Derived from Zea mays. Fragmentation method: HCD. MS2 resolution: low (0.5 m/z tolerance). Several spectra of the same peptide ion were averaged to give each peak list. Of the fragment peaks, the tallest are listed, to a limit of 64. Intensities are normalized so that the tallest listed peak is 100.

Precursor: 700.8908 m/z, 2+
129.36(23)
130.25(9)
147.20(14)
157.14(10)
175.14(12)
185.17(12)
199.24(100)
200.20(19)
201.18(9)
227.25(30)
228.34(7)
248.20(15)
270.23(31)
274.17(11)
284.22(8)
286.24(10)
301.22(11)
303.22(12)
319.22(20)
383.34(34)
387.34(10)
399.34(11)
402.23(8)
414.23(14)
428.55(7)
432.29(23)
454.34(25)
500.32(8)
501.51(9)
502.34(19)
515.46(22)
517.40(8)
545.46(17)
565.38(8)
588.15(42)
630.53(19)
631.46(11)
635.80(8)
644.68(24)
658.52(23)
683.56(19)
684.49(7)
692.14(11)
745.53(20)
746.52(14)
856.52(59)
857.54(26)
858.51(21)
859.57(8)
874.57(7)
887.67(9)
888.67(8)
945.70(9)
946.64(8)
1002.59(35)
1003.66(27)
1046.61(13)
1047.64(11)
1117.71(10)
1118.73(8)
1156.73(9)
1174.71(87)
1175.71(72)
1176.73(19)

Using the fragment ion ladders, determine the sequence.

For the precursor at m/z 700.8908 in charge state 2+, the neutral mass is 1399.767 Da.

y-ion ladder, read starting at the C-terminus, from H2O plus a proton (19.018):
y1 147.20: +128.18 = K/Q
y2 303.22: +156.02 = R
y3 402.23: +99.01 = V
y4 515.46: +113.23 = L/I
y5 630.53: +115.07 = D
y6 745.53: +115.00 = D
y8 945.70: +200.17 = a gap consistent with A + E, or C + P, or L/I + S, or T + V
y9 1002.59: +56.89 = G
y10 1117.71: +115.12 = D
y11 1174.71: +57.00 = G
Interval from the last y ion to the full peptide (MH+): 226.06 = a gap consistent with E + P, or L/I + L/I

b series, read from the N-terminus, beginning at a proton (1.007):
b2 227.25: +226.24 = a gap consistent with E + P, or L/I + L/I
b3 284.22: +56.97 = G
b4 399.34: +115.12 = D

The steps fix [226.24]GDG[200.17]DDLVR(K/Q), where a mass stands for residues that they leave open. L is written for L/I.

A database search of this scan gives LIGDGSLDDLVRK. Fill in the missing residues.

226.24 Da is LI, whose residues add up to 226.168.
200.17 Da is SL, whose residues add up to 200.116.
Its calculated mass is 1399.767 Da, and the precursor gives 1399.767.

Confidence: 0.99
What each peak is: 147.20 is y1+, 303.22 is y2+, 402.23 is y3+, 515.46 is y4+, 630.53 is y5+, 745.53 is y6+, 945.70 is y8+, 1002.59 is y9+, 1117.71 is y10+, 1174.71 is y11+, 588.15 is y11++, 644.68 is y12++, 227.25 is b2+, 284.22 is b3+, 399.34 is b4+, 286.24 is y2-NH3+, 199.24 is a2+, 692.14 is prec-H2O++, 1003.66 is y9+ isotope, 1118.73 is y10+ isotope, 1175.71 is y11+ isotope